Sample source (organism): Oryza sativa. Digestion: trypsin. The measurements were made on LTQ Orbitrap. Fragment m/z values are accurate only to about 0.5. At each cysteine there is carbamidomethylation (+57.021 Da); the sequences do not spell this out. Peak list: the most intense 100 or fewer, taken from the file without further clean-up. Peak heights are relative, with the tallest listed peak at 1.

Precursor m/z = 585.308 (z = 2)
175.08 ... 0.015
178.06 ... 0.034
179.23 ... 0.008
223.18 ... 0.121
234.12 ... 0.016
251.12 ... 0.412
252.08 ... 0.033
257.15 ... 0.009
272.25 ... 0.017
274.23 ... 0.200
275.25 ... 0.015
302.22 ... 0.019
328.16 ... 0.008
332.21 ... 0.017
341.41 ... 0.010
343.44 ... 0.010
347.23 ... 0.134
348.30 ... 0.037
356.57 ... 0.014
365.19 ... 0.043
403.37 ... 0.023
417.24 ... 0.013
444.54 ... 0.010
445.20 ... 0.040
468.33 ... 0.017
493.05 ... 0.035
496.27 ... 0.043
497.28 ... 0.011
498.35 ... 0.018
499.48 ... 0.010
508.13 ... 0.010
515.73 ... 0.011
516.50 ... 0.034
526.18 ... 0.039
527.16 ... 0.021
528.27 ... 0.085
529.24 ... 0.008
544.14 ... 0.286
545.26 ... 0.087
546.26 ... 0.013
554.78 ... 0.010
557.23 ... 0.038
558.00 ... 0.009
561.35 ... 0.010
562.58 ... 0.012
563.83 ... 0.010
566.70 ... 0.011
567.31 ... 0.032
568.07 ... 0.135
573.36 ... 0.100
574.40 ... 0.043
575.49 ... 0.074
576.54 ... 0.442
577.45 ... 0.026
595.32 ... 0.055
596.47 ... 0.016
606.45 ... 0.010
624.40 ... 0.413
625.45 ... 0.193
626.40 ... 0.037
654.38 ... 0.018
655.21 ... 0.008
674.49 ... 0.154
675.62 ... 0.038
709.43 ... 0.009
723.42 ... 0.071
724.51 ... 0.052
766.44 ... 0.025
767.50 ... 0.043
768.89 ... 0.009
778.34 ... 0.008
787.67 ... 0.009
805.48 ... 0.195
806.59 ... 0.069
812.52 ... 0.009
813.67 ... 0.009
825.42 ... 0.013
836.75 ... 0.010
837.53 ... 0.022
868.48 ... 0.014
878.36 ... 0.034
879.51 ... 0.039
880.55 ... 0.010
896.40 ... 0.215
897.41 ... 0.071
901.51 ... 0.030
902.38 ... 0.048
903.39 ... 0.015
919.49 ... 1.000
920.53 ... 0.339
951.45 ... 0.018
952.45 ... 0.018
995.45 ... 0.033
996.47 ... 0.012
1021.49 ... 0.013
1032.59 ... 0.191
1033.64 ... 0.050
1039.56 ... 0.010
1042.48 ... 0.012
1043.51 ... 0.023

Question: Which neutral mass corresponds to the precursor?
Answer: Take the m/z, subtract 1.00728, multiply what remains by 2, and you get 1168.601 Da.

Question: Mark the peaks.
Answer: y2 = 274.23; y5 = 573.36; y6 = 674.49; y7 = 805.48; y8 = 919.49; y9 = 1032.59; b2 = 251.12; b3 = 365.19; b4 = 496.27; b7 = 767.50; b8 = 896.40; b9 = 995.45; y8-H2O = 901.51; y8-NH3 = 902.38; b3-H2O = 347.23; b8-H2O = 878.36; b8-NH3 = 879.51; a2 = 223.18; p-H2O 2+ = 576.54; b4 iso1 = 497.28; y5 iso1 = 574.40; y6 iso1 = 675.62; y7 iso1 = 806.59; b8-NH3 iso1 = 880.55; b8 iso1 = 897.41; y8-NH3 iso1 = 903.39; y8 iso1 = 920.53; b9 iso1 = 996.47; y9 iso1 = 1033.64

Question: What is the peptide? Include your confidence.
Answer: HLNMTGLEVR, 99%

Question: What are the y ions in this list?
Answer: y2, y5, y6, y7, y8 and y9.

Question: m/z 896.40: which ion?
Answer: m/z 896.40 is assigned as b8, that is, the first 8 residues (HLNMTGLE), charge 1+.

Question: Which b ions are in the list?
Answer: b2, b3, b4, b7, b8 and b9.

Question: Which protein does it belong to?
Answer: HEAT repeat, putative (Q53K35), residues 2561 to 2570; it is shared, with other genes numbering 4.